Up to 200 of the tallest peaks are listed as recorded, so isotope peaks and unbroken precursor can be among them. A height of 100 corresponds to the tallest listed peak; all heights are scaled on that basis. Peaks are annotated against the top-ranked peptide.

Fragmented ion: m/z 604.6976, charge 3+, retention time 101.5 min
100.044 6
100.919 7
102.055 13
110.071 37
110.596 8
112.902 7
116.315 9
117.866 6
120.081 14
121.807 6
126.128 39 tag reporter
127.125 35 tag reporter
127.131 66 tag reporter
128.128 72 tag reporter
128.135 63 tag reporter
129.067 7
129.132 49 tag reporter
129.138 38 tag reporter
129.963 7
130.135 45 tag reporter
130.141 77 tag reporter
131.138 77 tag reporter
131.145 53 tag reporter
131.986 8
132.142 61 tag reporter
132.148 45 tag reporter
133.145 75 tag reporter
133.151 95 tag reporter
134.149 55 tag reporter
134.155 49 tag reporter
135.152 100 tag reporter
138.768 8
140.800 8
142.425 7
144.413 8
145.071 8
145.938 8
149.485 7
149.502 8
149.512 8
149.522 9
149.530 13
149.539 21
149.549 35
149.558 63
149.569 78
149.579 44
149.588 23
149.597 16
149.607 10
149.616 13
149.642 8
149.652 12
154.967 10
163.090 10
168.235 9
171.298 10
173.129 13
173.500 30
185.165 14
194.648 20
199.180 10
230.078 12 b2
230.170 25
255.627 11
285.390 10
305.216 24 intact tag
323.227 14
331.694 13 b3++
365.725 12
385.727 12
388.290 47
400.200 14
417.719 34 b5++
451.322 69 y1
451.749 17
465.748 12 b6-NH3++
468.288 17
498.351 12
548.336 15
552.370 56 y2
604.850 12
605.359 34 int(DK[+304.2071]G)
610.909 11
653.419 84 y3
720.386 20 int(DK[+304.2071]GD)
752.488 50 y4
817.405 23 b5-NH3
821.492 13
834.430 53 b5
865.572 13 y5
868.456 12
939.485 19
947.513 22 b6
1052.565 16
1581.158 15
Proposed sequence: NDK[+304.2071]GDIIVTTK[+304.2071] (confident, 99%)
Backbone bonds with an ion: 8 of 10; Measured neutral mass: 1811.071 Da; Order not fixed by the main ion series: N1-D2, G4-D5

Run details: The sample comes from Mus musculus. Protease: trypsin. The instrument was Orbitrap Fusion, and the fragmentation method was HCD.